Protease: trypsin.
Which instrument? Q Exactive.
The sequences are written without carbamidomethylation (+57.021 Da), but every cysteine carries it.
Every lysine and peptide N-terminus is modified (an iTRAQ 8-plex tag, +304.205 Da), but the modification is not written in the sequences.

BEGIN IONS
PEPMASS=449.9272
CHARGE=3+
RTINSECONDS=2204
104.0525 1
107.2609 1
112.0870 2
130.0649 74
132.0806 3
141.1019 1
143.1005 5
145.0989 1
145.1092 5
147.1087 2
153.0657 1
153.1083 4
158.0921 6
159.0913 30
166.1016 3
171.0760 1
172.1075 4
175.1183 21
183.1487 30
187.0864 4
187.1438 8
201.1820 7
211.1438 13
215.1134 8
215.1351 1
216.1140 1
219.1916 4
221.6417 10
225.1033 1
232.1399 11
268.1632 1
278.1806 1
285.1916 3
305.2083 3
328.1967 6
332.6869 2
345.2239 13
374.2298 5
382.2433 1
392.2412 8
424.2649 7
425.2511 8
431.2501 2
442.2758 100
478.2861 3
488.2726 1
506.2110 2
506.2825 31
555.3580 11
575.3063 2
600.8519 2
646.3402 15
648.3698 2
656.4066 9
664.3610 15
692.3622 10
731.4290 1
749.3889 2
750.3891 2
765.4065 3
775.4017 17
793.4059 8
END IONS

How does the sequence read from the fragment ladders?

The precursor at m/z 449.9272 with charge 3+ has a neutral mass of 1346.760 Da.

y ladder as read from the C-terminus, with water plus a proton (19.018) as the base:
y1 175.1183: +156.1005 = R
y2 232.1399: +57.0216 = G
y3 345.2239: +113.0840 = L/I
y4 442.2758: +97.0519 = P
y5 555.3580: +113.0822 = L/I
y6 656.4066: +101.0486 = T
What is left from the last y ion to MH+: 691.36 = an unassigned stretch

Series: b; read from: N-terminus; start: a proton (1.007):
b1 392.2412: +391.2339 = S with the terminal +304.21
b(n) 506.2825: +114.0413 = perhaps N, or G + G
b(n) 692.3622: +186.0797 = W
b(n) 793.4059: +101.0437 = T

Partial sequence: S[114.0413 Da]WTLPLGR. Read L as L or I.

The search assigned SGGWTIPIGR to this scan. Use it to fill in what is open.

GG weighs 114.043, for the gap of 114.0413.
Its calculated mass is 1346.761 Da, and the precursor gives 1346.760.

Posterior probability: 0.99
Assignments: 442.2758 is y(4), 506.2825 is b(3), 183.1487 is int IP-CO, 159.0913 is immonium W, 175.1183 is y(1), 775.4017 is b(5)-H2O, 345.2239 is y(3), 211.1438 is int IP, 555.3580 is y(5), 232.1399 is y(2), 221.6417 is y(4)²⁺, 692.3622 is b(4), 656.4066 is y(6), 215.1134 is y(2)-NH3, 425.2511 is y(4)-NH3, 392.2412 is b(1), 793.4059 is b(5), 424.2649 is y(4)-H2O, 158.0921 is y(1)-NH3, 328.1967 is y(3)-NH3, 478.2861 is a(3), 305.2083 is tag ion, 431.2501 is b(2)-H2O, 112.0870 is immonium R-NH3, 488.2726 is b(3)-H2O, 268.1632 is int PIG, 278.1806 is y(5)²⁺